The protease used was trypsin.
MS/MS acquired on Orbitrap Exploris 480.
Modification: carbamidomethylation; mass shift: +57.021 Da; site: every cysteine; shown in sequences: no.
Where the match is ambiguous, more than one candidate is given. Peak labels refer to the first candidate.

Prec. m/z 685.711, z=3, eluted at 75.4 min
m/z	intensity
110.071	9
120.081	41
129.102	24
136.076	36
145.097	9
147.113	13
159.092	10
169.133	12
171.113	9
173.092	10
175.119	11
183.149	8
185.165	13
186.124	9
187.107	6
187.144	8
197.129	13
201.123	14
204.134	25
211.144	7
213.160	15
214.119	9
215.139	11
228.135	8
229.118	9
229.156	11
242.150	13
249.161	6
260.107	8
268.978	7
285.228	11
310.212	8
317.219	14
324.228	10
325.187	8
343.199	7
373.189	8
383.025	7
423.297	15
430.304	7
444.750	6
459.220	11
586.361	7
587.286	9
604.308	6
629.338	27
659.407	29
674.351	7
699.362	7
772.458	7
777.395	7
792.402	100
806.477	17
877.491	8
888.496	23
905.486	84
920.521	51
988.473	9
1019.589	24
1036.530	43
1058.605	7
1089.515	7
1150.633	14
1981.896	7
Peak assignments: y1 at 147.113, y2 at 204.134, y3 at 317.219, y4 at 430.304, y6 at 659.407, y7 at 806.477, y8 at 920.521, y9 at 1019.589, y10 at 1150.633, b6 at 629.338, b7 at 792.402, b8 at 905.486, b9 at 1036.530, y1-H2O at 129.102, y2-H2O at 186.124, y2-NH3 at 187.107, a8 at 877.491, internal LG at 171.113, internal VN at 214.119, internal QL at 242.150, internal TQL-H2O at 325.187, internal TQL at 343.199, imm. F at 120.081, imm. Y at 136.076
Sequence: KPQGAFYIMVNFTQLLGK (confident)
Calculated mass: 2054.1023 Da
Explained intensity: 62%
Cleavages seen: 11 of 17
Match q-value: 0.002
Observed mass: 2054.111 Da
Stretches of unproven order: K1-F6, T13-Q14